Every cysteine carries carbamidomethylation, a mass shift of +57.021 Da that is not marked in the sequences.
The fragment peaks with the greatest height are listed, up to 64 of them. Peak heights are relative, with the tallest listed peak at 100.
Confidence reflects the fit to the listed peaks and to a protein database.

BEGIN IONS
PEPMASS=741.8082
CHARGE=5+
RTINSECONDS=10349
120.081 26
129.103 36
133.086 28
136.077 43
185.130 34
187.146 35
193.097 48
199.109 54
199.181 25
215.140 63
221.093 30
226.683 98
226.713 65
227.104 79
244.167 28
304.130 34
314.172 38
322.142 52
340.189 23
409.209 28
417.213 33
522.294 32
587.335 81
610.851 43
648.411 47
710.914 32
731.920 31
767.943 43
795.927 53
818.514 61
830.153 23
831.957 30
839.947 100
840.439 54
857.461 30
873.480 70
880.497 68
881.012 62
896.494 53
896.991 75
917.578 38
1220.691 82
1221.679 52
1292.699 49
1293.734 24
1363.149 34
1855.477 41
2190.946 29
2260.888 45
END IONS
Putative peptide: IAELEMGLLHLQQNIEIPEISLPIHPMITNVAK - probable
PTMs: none
Molecular formula: C167H278N42O48S2
Theoretical neutral mass: 3704.0045 Da
Share of listed intensity explained: 27%
Bonds covered: 9 of 32
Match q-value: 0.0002
Species: Homo sapiens
Assignments: y8 at 873.480 | y13^2 at 710.914 | y15^2 at 831.957 | y16^2 at 880.497 | y16^3 at 587.335 | b2 at 185.130 | b3 at 314.172 | b8 at 857.461 | b11 at 1220.691 | b11^2 at 610.851 | b14^2 at 795.927 | y1-H2O at 129.103 | int(EIP) at 340.189

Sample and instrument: The sample was taken from Homo sapiens. The protease here was trypsin. Which instrument and fragmentation? Orbitrap Exploris 480 and HCD.